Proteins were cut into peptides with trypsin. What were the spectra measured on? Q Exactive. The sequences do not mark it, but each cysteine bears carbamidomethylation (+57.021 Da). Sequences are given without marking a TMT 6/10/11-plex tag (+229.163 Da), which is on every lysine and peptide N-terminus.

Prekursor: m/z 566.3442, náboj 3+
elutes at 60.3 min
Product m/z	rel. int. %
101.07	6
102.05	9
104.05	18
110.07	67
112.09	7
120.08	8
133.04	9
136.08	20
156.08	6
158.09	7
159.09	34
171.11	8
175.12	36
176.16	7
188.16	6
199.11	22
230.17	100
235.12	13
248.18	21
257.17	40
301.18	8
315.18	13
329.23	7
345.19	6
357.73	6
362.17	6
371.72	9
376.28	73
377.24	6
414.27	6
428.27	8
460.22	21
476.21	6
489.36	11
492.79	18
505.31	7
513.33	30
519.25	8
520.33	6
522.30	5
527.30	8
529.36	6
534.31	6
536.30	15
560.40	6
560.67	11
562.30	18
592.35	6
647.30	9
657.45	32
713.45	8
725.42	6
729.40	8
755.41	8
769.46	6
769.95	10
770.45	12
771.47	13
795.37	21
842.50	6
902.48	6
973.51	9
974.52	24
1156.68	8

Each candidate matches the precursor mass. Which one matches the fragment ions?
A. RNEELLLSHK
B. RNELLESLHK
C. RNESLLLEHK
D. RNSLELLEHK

Option B. b and y ions that find a matching peak: 6 for A, 10 for B, 4 for C and 3 for D.

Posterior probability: 99%
Annotation: [(102.05, "imm(E)"), (110.07, "imm(H)"), (112.09, "imm(R-NH3)"), (230.17, "intact tag"), (257.17, "y2++"), (315.18, "b3++"), (371.72, "b4++"), (376.28, "y1"), (428.27, "b5++"), (492.79, "b6++"), (513.33, "y2"), (527.30, "b7-H2O++"), (536.30, "b7++"), (560.67, "p-NH3+++"), (713.45, "y4"), (725.42, "b4-NH3"), (842.50, "y5")]